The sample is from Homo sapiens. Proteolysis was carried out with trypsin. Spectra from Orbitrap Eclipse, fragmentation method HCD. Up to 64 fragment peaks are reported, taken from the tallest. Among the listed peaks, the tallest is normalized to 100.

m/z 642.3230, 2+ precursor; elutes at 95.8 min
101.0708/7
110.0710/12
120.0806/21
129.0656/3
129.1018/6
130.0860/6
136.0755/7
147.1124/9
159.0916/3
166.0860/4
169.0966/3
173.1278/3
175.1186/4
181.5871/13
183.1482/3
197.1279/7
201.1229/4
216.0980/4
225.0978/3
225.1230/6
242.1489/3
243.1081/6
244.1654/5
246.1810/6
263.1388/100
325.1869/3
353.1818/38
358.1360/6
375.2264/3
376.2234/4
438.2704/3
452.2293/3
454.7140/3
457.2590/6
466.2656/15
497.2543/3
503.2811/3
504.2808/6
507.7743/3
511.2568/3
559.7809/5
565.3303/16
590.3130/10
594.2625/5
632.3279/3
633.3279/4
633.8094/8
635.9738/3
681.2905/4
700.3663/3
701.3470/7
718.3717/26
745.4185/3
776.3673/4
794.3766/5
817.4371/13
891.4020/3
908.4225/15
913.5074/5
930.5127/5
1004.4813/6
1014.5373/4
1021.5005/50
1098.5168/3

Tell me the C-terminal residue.
F = phenylalanine.

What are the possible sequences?
  NQDVHSINLPF (firm)

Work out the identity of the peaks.
101.0708 (imm. Q), 110.0710 (imm. H), 120.0806 (imm. F), 166.0860 (y1), 173.1278 (int(SI-CO)), 201.1229 (int(SI)), 225.0978 (b2-H2O), 243.1081 (b2), 263.1388 (y2), 325.1869 (int(NLP)), 358.1360 (b3), 376.2234 (y3), 438.2704 (int(INLP)), 454.7140 (b8++), 511.2568 (b9++), 559.7809 (b10++), 594.2625 (b5), 633.8094 (precursor-NH3++), 681.2905 (b6), 776.3673 (b7-H2O), 794.3766 (b7), 891.4020 (b8-NH3), 908.4225 (b8), 1004.4813 (b9-NH3), 1021.5005 (b9)

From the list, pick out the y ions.
y1, y2 and y3.

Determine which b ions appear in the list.
b2, b3, b5, b6, b7, b8, b9 and b10.

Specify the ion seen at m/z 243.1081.
Peak m/z 243.1081 -> b2: the first 2 residues (NQ), charge 1+.

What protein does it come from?
Apolipoprotein B-100 (APOB, P04114), residues 2063 to 2073.